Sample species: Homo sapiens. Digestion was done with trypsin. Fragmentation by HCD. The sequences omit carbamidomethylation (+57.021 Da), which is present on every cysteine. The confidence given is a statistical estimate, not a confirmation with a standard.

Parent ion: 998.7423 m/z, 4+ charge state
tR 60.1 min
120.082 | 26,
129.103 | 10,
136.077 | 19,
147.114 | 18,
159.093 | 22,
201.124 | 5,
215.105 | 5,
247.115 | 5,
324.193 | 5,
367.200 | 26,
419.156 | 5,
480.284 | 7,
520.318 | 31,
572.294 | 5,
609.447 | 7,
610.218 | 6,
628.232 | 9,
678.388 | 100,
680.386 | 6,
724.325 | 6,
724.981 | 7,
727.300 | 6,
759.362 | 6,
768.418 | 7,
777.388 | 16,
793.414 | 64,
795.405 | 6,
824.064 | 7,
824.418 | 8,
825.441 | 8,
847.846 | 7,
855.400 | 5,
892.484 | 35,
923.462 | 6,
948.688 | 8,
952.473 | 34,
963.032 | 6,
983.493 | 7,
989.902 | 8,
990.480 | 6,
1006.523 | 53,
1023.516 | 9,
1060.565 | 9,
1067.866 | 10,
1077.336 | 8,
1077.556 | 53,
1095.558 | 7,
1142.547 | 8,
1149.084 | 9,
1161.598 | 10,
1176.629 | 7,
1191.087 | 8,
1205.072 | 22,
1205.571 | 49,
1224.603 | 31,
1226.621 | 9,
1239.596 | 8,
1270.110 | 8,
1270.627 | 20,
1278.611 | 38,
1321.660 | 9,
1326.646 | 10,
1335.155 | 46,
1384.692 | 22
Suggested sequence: EGDYYVLNGSKMWISSAEHAGLFLVM(+15.99)ANVDPTIGYK (fairly confident)
Modified residues: oxidation on M26 | Formula: C181H271N43O55S2 | Monoisotopic mass: 3990.9172 Da | Precursor error: +5.7 ppm | Cleavages seen: 14 of 35 | Protein match: Short/branched chain specific acyl-CoA dehydrogenase, mitochondrial (ACADSB, P45954) | Neutral mass: 3990.940 Da | Stretches of unproven order: E1-Y5, L7-L22, P31-T32, G34-Y35
Ions assigned:
120.082 | 26 [imm(F)],
129.103 | 10 [y1-H2O],
136.077 | 19 [imm(Y)],
147.114 | 18 [y1],
159.093 | 22 [imm(W)],
201.124 | 5 [internal IS],
215.105 | 5 [internal VD],
247.115 | 5 [internal VM(+15.99)],
324.193 | 5 [?],
367.200 | 26 [y3],
419.156 | 5 [?],
480.284 | 7 [y4],
520.318 | 31 [?],
572.294 | 5 [?],
609.447 | 7 [?],
610.218 | 6 [b5-H2O],
628.232 | 9 [b5],
678.388 | 100 [y6],
680.386 | 6 [?],
724.325 | 6 [?],
724.981 | 7 [?],
727.300 | 6 [b6],
759.362 | 6 [?],
768.418 | 7 [?],
777.388 | 16 [?],
793.414 | 64 [y7],
795.405 | 6 [?],
824.064 | 7 [?],
824.418 | 8 [?],
825.441 | 8 [?],
847.846 | 7 [?],
855.400 | 5 [?],
892.484 | 35 [y8],
923.462 | 6 [b25 3+],
948.688 | 8 [?],
952.473 | 34 [?],
963.032 | 6 [?],
983.493 | 7 [?],
989.902 | 8 [?],
990.480 | 6 [?],
1006.523 | 53 [y9],
1023.516 | 9 [?],
1060.565 | 9 [?],
1067.866 | 10 [?],
1077.336 | 8 [?],
1077.556 | 53 [y10],
1095.558 | 7 [?],
1142.547 | 8 [?],
1149.084 | 9 [?],
1161.598 | 10 [?],
1176.629 | 7 [?],
1191.087 | 8 [?],
1205.072 | 22 [b22 2+],
1205.571 | 49 [b22 2+ isotope],
1224.603 | 31 [y11],
1226.621 | 9 [?],
1239.596 | 8 [?],
1270.110 | 8 [b23-NH3 2+],
1270.627 | 20 [?],
1278.611 | 38 [b23 2+],
1321.660 | 9 [?],
1326.646 | 10 [b24-NH3 2+],
1335.155 | 46 [b24 2+],
1384.692 | 22 [b25 2+]